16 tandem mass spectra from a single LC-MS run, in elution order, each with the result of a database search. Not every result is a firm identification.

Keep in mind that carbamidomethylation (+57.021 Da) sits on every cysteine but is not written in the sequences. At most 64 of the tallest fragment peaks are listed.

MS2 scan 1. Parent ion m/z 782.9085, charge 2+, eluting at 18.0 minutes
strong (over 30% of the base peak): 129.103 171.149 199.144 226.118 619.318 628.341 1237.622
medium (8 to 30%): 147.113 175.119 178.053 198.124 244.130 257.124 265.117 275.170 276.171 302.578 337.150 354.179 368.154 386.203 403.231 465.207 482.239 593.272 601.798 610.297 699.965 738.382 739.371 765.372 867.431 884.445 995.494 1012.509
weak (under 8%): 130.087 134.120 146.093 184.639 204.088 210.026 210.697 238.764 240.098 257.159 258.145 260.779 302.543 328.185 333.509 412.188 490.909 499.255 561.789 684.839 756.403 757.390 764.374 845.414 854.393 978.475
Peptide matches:
- VVEPQQQQPQQQK 99%
Monoisotopic mass: 1563.8005 Da; Mass error: +1.2 ppm; Explained intensity: 65%
Annotation:
- 147.113: y1
- 275.170: y2
- 403.231: y3
- 628.341: y5
- 756.403: y6
- 884.445: y7
- 1012.509: y8
- 1237.622: y10
- 619.318: y10²⁺
- 199.144: b2
- 328.185: b3
- 129.103: y1-H2O
- 130.087: y1-NH3
- 257.159: y2-H2O
- 258.145: y2-NH3
- 386.203: y3-NH3
- 739.371: y6-NH3
- 867.431: y7-NH3
- 995.494: y8-NH3
- 171.149: a2
- 198.124: int PQ-CO
- 226.118: int PQ
- 257.124: int QQ
- 354.179: int PQQ
- 482.239: int PQQQ
- 610.297: int PQQQQ

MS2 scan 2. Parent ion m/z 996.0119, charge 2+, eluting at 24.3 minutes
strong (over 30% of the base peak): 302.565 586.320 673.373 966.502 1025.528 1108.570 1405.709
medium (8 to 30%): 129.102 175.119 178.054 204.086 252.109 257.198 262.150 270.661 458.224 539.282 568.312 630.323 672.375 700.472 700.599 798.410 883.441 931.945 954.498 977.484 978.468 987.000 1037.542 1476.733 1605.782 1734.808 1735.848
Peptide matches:
- KKEEAPAEAAPAPAPAAESR 99%
Monoisotopic mass: 1990.0120 Da; Mass error: -1.4 ppm; Explained intensity: 68%
Annotation:
- 175.119: y1
- 262.150: y2
- 630.323: y6
- 798.410: y8
- 966.502: y10
- 1037.542: y11
- 1108.570: y12
- 1405.709: y15
- 1476.733: y16
- 1605.782: y17
- 1734.808: y18
- 257.198: b2
- 586.320: b5
- 883.441: b8
- 954.498: b9
- 1025.528: b10
- 568.312: b5-H2O
- 987.000: precursor-H2O²⁺
- 458.224: int KEEA

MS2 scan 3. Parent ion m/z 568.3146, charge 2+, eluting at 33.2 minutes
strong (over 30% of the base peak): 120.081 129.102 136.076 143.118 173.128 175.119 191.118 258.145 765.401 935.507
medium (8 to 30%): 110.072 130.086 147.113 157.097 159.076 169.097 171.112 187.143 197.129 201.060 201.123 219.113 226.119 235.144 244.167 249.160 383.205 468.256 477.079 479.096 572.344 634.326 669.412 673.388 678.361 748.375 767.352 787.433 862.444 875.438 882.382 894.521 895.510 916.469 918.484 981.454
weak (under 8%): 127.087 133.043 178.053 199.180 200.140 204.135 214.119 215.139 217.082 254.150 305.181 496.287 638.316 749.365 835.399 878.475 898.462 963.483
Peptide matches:
- SIGISNFNKR 70%
- SIGLSNFNKR 30%
Annotation for the first candidate:
- 175.119: y1
- 765.401: y6
- 383.205: y6²⁺
- 935.507: y8
- 468.256: y8²⁺
- 201.123: b2
- 258.145: b3
- 748.375: y6-NH3
- 918.484: y8-NH3
- 173.128: a2
- 120.081: imm. F

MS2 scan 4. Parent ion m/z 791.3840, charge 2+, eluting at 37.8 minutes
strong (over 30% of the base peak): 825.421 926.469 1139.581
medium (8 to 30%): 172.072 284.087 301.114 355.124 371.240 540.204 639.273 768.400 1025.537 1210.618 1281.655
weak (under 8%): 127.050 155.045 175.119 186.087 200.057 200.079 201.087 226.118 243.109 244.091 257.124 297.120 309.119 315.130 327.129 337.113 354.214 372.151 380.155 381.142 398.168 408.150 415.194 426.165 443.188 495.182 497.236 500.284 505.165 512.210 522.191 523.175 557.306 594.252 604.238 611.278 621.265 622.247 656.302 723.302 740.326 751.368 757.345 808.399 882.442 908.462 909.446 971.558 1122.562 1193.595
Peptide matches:
- GNEAANVTGPNGEPVR 99%
Monoisotopic mass: 1580.7543 Da; Mass error: -0.5 ppm; Explained intensity: 85%
Annotation:
- 175.119: y1
- 371.240: y3
- 500.284: y4
- 557.306: y5
- 768.400: y7
- 825.421: y8
- 926.469: y9
- 1025.537: y10
- 1139.581: y11
- 1210.618: y12
- 1281.655: y13
- 172.072: b2
- 301.114: b3
- 372.151: b4
- 443.188: b5
- 656.302: b7
- 757.345: b8
- 354.214: y3-NH3
- 751.368: y7-NH3
- 808.399: y8-NH3
- 908.462: y9-H2O
- 909.446: y9-NH3
- 1122.562: y11-NH3
- 1193.595: y12-NH3
- 155.045: b2-NH3
- 284.087: b3-NH3
- 355.124: b4-NH3
- 426.165: b5-NH3
- 540.204: b6-NH3
- 639.273: b7-NH3
- 740.326: b8-NH3
- 415.194: a5
- 186.087: int AN
- 201.087: int EA
- 244.091: int NE
- 257.124: int AAN
- 297.120: int NEA-H2O
- 315.130: int NEA
- 398.168: int PNGE

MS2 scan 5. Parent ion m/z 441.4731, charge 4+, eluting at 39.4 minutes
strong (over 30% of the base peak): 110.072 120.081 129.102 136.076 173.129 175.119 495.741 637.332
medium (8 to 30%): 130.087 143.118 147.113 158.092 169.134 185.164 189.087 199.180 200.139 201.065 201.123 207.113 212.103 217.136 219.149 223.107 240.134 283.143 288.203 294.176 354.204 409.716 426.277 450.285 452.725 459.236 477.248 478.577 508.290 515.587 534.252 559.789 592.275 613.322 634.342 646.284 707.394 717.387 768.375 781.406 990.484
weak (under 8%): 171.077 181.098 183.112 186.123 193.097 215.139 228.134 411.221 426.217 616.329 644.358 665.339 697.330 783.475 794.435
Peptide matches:
- SLESDLKGDSSGHFKR 99%
Monoisotopic mass: 1761.8646 Da; Mass error: -0.7 ppm; Explained intensity: 37%
Annotation:
- 175.119: y1
- 450.285: y3
- 294.176: y4²⁺
- 644.358: y5
- 409.716: y7²⁺
- 990.484: y9
- 495.741: y9²⁺
- 559.789: y10²⁺
- 616.329: y11²⁺
- 411.221: y11³⁺
- 478.577: y13³⁺
- 201.123: b2
- 158.092: y1-NH3
- 665.339: y12-NH3²⁺
- 183.112: b2-H2O
- 173.129: a2
- 110.072: imm. H
- 120.081: imm. F

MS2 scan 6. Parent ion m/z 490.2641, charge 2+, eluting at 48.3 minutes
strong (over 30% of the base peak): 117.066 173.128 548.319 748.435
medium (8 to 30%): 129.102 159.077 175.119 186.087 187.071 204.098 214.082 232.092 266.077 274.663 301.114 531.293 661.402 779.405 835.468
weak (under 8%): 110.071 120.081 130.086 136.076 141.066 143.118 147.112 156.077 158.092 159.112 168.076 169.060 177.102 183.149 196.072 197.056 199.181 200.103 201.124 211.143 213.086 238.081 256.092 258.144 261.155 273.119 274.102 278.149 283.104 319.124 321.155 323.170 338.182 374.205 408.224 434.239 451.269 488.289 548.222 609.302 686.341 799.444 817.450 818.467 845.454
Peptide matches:
- SIGISNFNK 65%
- SIGLSNFNK 25%
Annotation for the first candidate:
- 147.112: y1
- 261.155: y2
- 408.224: y3
- 609.302: y5
- 779.405: y7
- 201.124: b2
- 258.144: b3
- 129.102: y1-H2O
- 130.086: y1-NH3
- 173.128: a2
- 120.081: imm. F

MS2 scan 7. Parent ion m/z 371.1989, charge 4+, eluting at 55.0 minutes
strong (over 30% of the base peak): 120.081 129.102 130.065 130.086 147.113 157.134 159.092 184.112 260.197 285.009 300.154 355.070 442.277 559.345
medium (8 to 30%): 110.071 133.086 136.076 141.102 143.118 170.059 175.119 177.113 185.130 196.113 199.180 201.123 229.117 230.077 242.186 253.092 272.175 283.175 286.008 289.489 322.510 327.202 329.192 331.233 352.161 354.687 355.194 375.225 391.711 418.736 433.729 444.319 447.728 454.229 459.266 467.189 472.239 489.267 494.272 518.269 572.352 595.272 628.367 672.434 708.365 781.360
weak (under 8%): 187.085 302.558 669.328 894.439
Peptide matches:
- LKDHVDWVNDIK 99%
Monoisotopic mass: 1480.7674 Da; Mass error: -0.6 ppm; Explained intensity: 32%
Annotation:
- 147.113: y1
- 260.197: y2
- 375.225: y3
- 489.267: y4
- 242.186: b2
- 494.272: b4
- 708.365: b6
- 354.687: b6²⁺
- 894.439: b7
- 447.728: b7²⁺
- 129.102: y1-H2O
- 130.086: y1-NH3
- 472.239: y4-NH3
- 352.161: int DHV
- 467.189: int DHVD
- 110.071: imm. H
- 159.092: imm. W

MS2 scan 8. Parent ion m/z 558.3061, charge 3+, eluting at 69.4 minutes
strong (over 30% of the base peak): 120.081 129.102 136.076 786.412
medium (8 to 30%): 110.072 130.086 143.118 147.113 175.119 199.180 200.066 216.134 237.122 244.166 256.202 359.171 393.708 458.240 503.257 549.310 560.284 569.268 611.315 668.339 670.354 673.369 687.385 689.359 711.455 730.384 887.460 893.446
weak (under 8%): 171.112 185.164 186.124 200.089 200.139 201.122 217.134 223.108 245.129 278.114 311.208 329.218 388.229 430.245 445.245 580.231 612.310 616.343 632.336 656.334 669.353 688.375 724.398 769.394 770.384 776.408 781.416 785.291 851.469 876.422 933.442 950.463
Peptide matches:
- SKIPFNVTPGSEQIR 99%
Monoisotopic mass: 1671.8944 Da; Mass error: +1.2 ppm; Explained intensity: 36%
Annotation:
- 175.119: y1
- 632.336: y5
- 689.359: y6
- 786.412: y7
- 393.708: y7²⁺
- 887.460: y8
- 216.134: b2
- 329.218: b3
- 687.385: b6
- 311.208: b3-H2O
- 670.354: b6-NH3
- 359.171: int PFN
- 458.240: int PFNV
- 120.081: imm. F

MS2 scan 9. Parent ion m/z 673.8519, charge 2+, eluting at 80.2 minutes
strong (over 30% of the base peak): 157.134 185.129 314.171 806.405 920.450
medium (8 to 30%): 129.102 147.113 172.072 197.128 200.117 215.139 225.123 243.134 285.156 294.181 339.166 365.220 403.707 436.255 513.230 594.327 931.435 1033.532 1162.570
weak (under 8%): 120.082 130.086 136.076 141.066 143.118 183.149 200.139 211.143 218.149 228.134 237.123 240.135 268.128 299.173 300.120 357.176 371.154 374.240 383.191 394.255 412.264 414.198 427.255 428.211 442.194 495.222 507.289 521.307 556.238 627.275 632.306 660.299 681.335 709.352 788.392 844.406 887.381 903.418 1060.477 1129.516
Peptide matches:
- ALELNPDSAAAFK 99%
Monoisotopic mass: 1345.6878 Da; Mass error: +1.1 ppm; Explained intensity: 76%
Annotation:
- 147.113: y1
- 294.181: y2
- 365.220: y3
- 436.255: y4
- 507.289: y5
- 594.327: y6
- 709.352: y7
- 806.405: y8
- 403.707: y8²⁺
- 920.450: y9
- 1033.532: y10
- 1162.570: y11
- 185.129: b2
- 314.171: b3
- 427.255: b4
- 129.102: y1-H2O
- 130.086: y1-NH3
- 788.392: y8-H2O
- 903.418: y9-NH3
- 157.134: a2
- 200.139: int LN-CO
- 215.139: int LE-CO
- 225.123: int LE-H2O
- 228.134: int LN
- 243.134: int LE
- 300.120: int PDS
- 339.166: int ELN-H2O
- 357.176: int ELN
- 371.154: int PDSA
- 442.194: int PDSAA
- 513.230: int PDSAAA
- 120.082: imm. F
Probable second peptide in the scan: NGLESYCFNIK (2+, m/z 672.82): b2 172.072, b3 285.156, y3 374.240, b4 414.198, y4 521.307, y5 681.335, y6 844.406, y7 931.435, y8 1060.477

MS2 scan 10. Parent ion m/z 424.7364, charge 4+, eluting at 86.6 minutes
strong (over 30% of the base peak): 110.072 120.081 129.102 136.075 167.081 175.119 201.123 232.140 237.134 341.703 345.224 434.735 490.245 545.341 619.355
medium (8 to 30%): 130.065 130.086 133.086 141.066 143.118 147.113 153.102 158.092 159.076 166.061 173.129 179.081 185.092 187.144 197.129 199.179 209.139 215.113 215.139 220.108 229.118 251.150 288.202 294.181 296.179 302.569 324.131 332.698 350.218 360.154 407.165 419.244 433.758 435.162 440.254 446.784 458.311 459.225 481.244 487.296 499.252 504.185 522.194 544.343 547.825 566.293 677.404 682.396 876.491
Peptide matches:
- EMVELPLRHPSLFK 90%
Monoisotopic mass: 1694.9178 Da; Mass error: -0.8 ppm; Explained intensity: 22%
Annotation:
- 147.113: y1
- 294.181: y2
- 296.179: y5²⁺
- 547.825: y9²⁺
- 360.154: b3
- 129.102: y1-H2O
- 130.086: y1-NH3
- 433.758: y7-H2O²⁺
- 110.072: imm. H
- 120.081: imm. F
Probable second peptide in the scan: VHITDKLISLEGEHSIIGR (5+, m/z 424.24): y1 175.119, y2 232.140, b2 237.134, y3 345.224, b3 350.218, y4 458.311, y5 545.341, b5 566.293, y6 682.396

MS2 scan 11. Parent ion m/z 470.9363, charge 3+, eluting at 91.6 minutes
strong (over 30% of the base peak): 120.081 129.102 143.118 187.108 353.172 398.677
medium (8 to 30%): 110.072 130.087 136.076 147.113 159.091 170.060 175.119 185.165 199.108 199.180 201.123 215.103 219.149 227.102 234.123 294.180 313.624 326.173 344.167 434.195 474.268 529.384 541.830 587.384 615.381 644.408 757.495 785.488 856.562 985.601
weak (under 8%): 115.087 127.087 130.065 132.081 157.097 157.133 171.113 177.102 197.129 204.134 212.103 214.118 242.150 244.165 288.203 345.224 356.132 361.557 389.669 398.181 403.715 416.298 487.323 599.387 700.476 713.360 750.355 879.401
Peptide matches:
- DVNPEVLDIIKR 99%
Monoisotopic mass: 1409.7878 Da; Mass error: -0.5 ppm; Explained intensity: 24%
Annotation:
- 175.119: y1
- 416.298: y3
- 529.384: y4
- 644.408: y5
- 757.495: y6
- 856.562: y7
- 985.601: y8
- 541.830: y9²⁺
- 361.557: y9³⁺
- 215.103: b2
- 187.108: a2
- 326.173: int PEV

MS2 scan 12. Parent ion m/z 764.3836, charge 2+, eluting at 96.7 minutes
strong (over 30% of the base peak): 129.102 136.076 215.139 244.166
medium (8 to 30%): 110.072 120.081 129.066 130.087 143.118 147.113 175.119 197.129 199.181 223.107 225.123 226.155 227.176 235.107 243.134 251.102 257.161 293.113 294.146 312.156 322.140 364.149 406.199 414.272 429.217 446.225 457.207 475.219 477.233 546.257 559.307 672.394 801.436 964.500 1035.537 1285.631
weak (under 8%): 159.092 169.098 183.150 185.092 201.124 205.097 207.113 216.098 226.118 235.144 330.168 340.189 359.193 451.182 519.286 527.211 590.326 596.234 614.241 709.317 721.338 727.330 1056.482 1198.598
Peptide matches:
- EISYAYEILSDPK 99%
Monoisotopic mass: 1526.7504 Da; Mass error: +1.4 ppm; Explained intensity: 78%
Annotation:
- 147.113: y1
- 244.166: y2
- 359.193: y3
- 446.225: y4
- 559.307: y5
- 672.394: y6
- 801.436: y7
- 964.500: y8
- 1035.537: y9
- 1198.598: y10
- 1285.631: y11
- 243.134: b2
- 330.168: b3
- 727.330: b6
- 129.102: y1-H2O
- 130.087: y1-NH3
- 226.155: y2-H2O
- 225.123: b2-H2O
- 312.156: b3-H2O
- 475.219: b4-H2O
- 546.257: b5-H2O
- 709.317: b6-H2O
- 215.139: a2
- 199.181: int IL-CO
- 201.124: int IS
- 207.113: int YA-CO
- 223.107: int SY-CO
- 227.176: int IL
- 235.107: int YA
- 251.102: int SY
- 293.113: int YE
- 322.140: int SYA
- 364.149: int AYE
- 406.199: int YEI
- 477.233: int AYEI
- 527.211: int YAYE
- 136.076: imm. Y

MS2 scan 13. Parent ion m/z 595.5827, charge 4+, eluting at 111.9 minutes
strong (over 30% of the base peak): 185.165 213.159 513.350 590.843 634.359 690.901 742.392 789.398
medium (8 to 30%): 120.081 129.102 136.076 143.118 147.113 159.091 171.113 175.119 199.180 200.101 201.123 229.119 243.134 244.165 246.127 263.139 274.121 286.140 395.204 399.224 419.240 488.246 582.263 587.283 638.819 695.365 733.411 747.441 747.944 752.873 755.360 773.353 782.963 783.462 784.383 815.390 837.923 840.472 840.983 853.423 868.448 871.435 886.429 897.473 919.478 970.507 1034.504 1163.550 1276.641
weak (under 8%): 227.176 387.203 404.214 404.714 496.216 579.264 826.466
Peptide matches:
- CLIEALDAILSPTRPTDKPLR 99%
Monoisotopic mass: 2378.2992 Da; Mass error: +1.1 ppm; Explained intensity: 33%
Annotation:
- 175.119: y1
- 513.350: y4
- 826.466: y7
- 590.843: y10²⁺
- 634.359: y11²⁺
- 690.901: y12²⁺
- 747.441: y13²⁺
- 782.963: y14²⁺
- 840.472: y15²⁺
- 274.121: b2
- 387.203: b3
- 587.283: b5
- 815.390: b7
- 886.429: b8
- 246.127: a2
- 286.140: int SPT
- 399.224: int LSPT
- 747.944: y13²⁺ M+1
- 783.462: y14²⁺ M+1

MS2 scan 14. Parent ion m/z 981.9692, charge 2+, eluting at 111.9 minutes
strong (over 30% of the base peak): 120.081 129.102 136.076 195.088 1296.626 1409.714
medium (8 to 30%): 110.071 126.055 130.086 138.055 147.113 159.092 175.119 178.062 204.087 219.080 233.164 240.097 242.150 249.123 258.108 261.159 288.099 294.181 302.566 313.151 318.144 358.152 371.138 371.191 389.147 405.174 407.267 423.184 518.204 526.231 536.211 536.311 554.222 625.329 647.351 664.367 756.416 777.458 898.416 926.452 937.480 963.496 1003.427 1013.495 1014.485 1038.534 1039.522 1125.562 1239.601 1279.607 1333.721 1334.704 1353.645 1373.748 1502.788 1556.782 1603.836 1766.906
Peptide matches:
- MSSTFIGNSTCIQELFK 99%
Monoisotopic mass: 1961.9227 Da; Mass error: +0.6 ppm; Explained intensity: 59%
Annotation:
- 147.113: y1
- 294.181: y2
- 407.267: y3
- 536.311: y4
- 664.367: y5
- 777.458: y6
- 937.480: y7
- 1038.534: y8
- 1125.562: y9
- 1239.601: y10
- 1296.626: y11
- 1409.714: y12
- 1556.782: y13
- 219.080: b2
- 554.222: b5
- 129.102: y1-H2O
- 130.086: y1-NH3
- 647.351: y5-NH3
- 1279.607: y11-NH3
- 288.099: b3-H2O
- 389.147: b4-H2O
- 536.211: b5-H2O
- 526.231: a5
- 233.164: int FI-CO
- 240.097: int QE-H2O
- 242.150: int IQ
- 249.123: int TF
- 258.108: int QE
- 261.159: int FI
- 371.191: int IQE
- 120.081: imm. F

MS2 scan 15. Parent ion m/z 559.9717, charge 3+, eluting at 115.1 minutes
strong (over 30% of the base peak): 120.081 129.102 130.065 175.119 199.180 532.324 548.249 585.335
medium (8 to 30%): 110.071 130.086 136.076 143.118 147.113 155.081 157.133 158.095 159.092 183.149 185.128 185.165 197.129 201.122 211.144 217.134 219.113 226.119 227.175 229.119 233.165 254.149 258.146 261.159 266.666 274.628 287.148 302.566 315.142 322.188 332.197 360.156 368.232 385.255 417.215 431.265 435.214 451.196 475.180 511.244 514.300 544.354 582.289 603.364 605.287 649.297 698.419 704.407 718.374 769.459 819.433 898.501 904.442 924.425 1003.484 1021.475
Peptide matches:
- IIIFAVPGAFTPGCSK 90%
Monoisotopic mass: 1676.8960 Da; Mass error: -1.6 ppm; Explained intensity: 36%
Annotation:
- 147.113: y1
- 451.196: y4
- 548.249: y5
- 274.628: y5²⁺
- 649.297: y6
- 924.425: y9
- 1021.475: y10
- 511.244: y10²⁺
- 227.175: b2
- 129.102: y1-H2O
- 130.086: y1-NH3
- 199.180: a2
- 226.119: int PGA
- 254.149: int VPG
- 332.197: int IFA
- 417.215: int AFTP
- 431.265: int IFAV
- 120.081: imm. F

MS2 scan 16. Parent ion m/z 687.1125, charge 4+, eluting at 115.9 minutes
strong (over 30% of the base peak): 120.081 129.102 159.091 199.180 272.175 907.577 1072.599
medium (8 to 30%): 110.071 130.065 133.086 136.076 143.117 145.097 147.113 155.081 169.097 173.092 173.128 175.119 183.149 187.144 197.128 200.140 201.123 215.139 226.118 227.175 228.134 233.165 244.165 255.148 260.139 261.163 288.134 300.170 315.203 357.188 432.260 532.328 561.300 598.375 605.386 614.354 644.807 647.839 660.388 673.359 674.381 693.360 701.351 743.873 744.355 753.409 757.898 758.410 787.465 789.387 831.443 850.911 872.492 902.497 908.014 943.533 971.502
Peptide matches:
- KAFEEADKNSPAIIFIDELDAIAPK 90%
Monoisotopic mass: 2744.4273 Da; Mass error: -2.3 ppm; Explained intensity: 23%
Annotation:
- 147.113: y1
- 244.165: y2
- 315.203: y3
- 614.354: y6
- 971.502: y9
- 200.140: b2
- 644.807: b12²⁺
- 701.351: b13²⁺
- 757.898: b14²⁺
- 831.443: b15²⁺
- 129.102: y1-H2O
- 120.081: imm. F

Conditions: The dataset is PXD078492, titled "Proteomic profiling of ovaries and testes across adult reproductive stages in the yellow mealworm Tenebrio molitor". The sample was prepared from Tenebrio molitor. The study profiles the proteomes of adult yellow mealworm gonads to follow reproductive ageing. Ovaries and testes were taken from one eclosion cohort at 1, 20 and 50 days after eclosion: newly emerged adults, peak oviposition and post-peak. Gonad proteins digested to peptides; EASY-nLC 1200 with C18 trap and 15 cm analytical column, 120-min gradient, Q Exactive HF, data-dependent acquisition. Recorded for this sample: material: ovary; time: 1 days post-eclosion. Proteolysis: trypsin. Measured on Q Exactive HF (HCD).